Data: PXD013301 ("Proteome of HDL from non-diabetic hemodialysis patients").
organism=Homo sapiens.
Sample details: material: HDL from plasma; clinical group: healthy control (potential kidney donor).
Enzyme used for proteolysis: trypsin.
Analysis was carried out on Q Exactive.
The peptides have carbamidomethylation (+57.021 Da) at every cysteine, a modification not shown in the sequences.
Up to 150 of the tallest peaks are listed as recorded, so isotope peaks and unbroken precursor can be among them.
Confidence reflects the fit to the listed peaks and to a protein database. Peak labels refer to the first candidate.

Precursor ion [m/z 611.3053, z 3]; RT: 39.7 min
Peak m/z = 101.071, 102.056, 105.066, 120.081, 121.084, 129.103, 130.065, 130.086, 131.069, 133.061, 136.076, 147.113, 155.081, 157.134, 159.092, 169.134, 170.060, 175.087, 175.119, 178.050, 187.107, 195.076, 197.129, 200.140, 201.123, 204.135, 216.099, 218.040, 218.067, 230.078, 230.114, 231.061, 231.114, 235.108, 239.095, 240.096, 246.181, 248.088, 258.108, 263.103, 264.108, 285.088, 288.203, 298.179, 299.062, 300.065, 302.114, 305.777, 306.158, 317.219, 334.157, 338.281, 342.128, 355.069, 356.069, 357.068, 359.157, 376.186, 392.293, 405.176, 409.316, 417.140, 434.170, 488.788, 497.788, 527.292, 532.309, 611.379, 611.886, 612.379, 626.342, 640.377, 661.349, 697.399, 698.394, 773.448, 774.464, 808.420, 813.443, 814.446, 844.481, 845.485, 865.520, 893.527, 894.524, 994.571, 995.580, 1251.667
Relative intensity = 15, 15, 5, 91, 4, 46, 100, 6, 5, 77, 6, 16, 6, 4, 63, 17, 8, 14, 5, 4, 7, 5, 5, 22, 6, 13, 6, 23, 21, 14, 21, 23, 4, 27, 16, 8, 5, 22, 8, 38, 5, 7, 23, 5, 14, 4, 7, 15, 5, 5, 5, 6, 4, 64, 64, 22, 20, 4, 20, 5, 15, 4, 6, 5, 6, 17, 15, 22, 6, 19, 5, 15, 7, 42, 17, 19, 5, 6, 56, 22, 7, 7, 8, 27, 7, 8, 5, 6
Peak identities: y(1) +N = 133.061, y(2) +D = 248.088, y(3) +W = 434.170, b(4) = 527.292, b(5) +L = 640.377, b(6) +G = 697.399, b(8) +PV = 893.527, b(9) +T = 994.571, b(9)++ = 497.788, b(11) +QE = 1251.667, b(11)++ = 626.342, y(2)-H2O = 230.078, y(2)-NH3 = 231.061, y(3)-NH3 = 417.140, b(9)-H2O++ = 488.788, a(5) = 612.379, int PVT = 298.179, int TQE = 359.157, int QEF = 405.176, immonium Q = 101.071, immonium E = 102.056, immonium F = 120.081, immonium W = 159.092, immonium F isotope = 121.084, b(8) isotope = 894.524, b(9) isotope = 995.580
Interpretation: LREQLGPVTQEFWDN (0.99)
Mods: none
Chemical formula: C82H122N22O26
Precursor error: +2.2 ppm
Share of listed intensity explained: 35%
Backbone bonds with an ion: 9 of 14
Cleavage: one end was not made by the enzyme
Residues the ladder does not order: L1-Q4, P7-V8, Q10-E11